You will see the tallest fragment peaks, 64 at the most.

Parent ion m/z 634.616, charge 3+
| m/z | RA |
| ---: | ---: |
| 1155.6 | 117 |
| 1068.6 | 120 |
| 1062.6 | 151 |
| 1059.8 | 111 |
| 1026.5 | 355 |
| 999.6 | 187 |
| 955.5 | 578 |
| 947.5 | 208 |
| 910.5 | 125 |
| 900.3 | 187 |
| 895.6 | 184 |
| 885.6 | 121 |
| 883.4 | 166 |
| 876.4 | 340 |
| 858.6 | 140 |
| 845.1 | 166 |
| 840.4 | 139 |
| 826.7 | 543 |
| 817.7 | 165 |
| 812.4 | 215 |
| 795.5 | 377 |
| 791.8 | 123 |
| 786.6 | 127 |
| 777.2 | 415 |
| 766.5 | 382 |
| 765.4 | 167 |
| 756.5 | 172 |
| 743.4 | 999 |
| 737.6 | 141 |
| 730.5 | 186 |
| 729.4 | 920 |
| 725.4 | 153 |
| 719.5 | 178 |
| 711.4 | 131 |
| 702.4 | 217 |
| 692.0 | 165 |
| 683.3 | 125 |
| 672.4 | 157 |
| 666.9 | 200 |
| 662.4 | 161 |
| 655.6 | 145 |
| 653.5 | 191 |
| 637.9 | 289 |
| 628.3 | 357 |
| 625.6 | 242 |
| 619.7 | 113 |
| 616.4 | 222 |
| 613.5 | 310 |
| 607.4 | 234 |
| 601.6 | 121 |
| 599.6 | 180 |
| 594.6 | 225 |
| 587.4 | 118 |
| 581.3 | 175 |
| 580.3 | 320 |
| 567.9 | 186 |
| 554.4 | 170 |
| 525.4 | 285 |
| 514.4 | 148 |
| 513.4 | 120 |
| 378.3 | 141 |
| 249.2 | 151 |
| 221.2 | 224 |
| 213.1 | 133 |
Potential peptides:
* IRDENDPDAM(ox)GFFGSSK, 0.99
Modifications: oxidation on M10; Neutral mass: 1900.826 Da
Marked peaks: 378.3 [y4]; 525.4 [y5]; 580.3 [y11++]; 587.4 [b10++]; 628.3 [b5]; 637.9 [y12++]; 672.4 [y6]; 711.4 [y7-H2O]; 725.4 [b6-H2O]; 729.4 [y7]; 730.5 [y7 isotope]; 743.4 [b6]; 812.4 [a7]; 840.4 [b7]; 876.4 [y8]; 947.5 [y9]; 955.5 [b8]; 1026.5 [b9]; 1062.6 [y10]

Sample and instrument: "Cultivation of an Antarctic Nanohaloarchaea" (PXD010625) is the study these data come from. Proteins were subjected to digestion with trypsin. Note that the instrument was Orbitrap Fusion Lumos. Fragment masses are of low resolution, good to about 0.5 m/z.